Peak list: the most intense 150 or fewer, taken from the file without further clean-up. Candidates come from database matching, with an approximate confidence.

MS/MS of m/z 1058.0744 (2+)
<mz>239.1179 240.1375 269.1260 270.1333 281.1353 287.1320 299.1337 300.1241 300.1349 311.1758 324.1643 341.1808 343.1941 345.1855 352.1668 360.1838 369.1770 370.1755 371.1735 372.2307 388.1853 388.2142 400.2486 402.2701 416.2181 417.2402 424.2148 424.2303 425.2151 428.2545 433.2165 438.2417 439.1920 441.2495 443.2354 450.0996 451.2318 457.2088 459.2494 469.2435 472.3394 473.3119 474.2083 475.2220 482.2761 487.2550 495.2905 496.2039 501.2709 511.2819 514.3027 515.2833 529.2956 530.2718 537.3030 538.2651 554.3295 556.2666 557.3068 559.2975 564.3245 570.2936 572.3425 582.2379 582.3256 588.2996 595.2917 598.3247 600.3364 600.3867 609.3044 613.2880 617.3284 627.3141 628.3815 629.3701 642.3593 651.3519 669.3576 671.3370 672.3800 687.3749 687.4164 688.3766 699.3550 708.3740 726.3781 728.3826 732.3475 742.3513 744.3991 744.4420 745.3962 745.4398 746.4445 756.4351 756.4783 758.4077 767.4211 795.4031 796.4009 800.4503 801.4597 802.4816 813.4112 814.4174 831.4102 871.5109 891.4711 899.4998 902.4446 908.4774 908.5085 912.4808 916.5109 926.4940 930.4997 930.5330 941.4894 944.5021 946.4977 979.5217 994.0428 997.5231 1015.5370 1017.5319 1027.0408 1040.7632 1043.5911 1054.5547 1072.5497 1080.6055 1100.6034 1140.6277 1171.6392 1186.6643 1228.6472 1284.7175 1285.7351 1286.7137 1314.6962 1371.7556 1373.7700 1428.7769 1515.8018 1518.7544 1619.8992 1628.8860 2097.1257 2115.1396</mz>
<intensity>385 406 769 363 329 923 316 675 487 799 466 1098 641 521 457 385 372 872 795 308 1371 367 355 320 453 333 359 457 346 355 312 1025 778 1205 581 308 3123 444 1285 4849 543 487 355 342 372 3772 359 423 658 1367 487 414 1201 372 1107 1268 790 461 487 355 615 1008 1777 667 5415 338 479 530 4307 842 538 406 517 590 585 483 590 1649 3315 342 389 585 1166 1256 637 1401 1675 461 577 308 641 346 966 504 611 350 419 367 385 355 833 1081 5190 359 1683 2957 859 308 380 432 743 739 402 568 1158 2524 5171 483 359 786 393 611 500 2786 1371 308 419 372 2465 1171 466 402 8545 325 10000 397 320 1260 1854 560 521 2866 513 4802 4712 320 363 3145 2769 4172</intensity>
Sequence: AGSATVLSGSIAGLEGGSQLALR
Estimated probability: 0.99
Elemental formula: C89H155N27O32 | Calculated monoisotopic mass: 2114.1331 Da | Precursor error: +0.5 ppm | Bonds covered: 16 of 22 | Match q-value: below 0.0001 | Protein match: Unconventional myosin-XVIIIa (MYO18A, Q92614) | Protein's organism: Homo sapiens
Peak assignments: y5+ 600.3867, y6+ 687.4164, y7+ 744.4420, y8+ 801.4597, y9+ 930.4997, y10+ 1043.5911, y11+ 1100.6034, y12+ 1171.6392, y13+ 1284.7175, y14+ 1371.7556, y15+ 1428.7769, y16+ 1515.8018, y16++ 758.4077, y17+ 1628.8860, y21++ 994.0428, b4+ 287.1320, b5+ 388.1853, b6+ 487.2550, b7+ 600.3364, b8+ 687.3749, b9+ 744.3991, b10+ 831.4102, b11+ 944.5021, b12+ 1015.5370, b13+ 1072.5497, b15+ 1314.6962, y9-H2O+ 912.4808, b4-H2O+ 269.1260, b5-H2O+ 370.1755, b6-H2O+ 469.2435, b7-H2O+ 582.3256, b8-H2O+ 669.3576, b9-H2O+ 726.3781, b10-H2O+ 813.4112, b11-H2O+ 926.4940, b12-H2O+ 997.5231, b13-H2O+ 1054.5547, a7+ 572.3425, a11+ 916.5109, precursor+ 2115.1396

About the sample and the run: Species of origin: Homo sapiens. Sample conditions: material: cerebral cortex; clinical group: chronic traumatic encephalopathy; extract: sarkosyl-insoluble fraction. Enzyme used for proteolysis: trypsin. The spectra were recorded on timsTOF Pro.